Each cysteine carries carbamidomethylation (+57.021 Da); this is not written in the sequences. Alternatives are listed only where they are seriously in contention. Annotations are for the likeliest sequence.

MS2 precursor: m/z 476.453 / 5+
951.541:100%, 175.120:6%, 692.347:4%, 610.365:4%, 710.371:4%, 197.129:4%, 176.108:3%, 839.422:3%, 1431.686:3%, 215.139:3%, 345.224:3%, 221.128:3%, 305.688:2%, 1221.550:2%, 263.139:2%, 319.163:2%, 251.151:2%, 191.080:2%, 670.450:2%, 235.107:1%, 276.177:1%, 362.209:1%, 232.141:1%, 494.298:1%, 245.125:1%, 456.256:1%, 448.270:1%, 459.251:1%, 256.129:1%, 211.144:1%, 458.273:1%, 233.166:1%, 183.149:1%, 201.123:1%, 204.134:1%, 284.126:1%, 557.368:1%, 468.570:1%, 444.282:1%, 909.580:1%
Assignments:
175.120,y1
345.224,y3
221.128,a2
232.141,y2
456.256,y4-NH3
909.580,y8
Rank 1: FTPDGPVADHSAHHPLLLQLGR - low, 60%
Neutral mass: 2377.229 Da

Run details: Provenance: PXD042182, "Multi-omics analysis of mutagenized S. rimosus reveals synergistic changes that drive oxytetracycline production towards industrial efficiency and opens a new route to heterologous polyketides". The sample under study is from Streptomyces rimosus subsp. rimosus. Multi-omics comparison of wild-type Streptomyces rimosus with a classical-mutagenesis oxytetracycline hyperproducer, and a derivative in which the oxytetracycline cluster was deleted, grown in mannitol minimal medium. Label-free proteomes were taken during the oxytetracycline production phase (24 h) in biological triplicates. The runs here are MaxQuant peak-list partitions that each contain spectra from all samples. Recorded for this sample: material: cells. The peptides result from digestion with trypsin. Instrument used: Q Exactive HF. Multiply charged fragments may be listed at their singly charged m/z, since the data were charge-deconvoluted.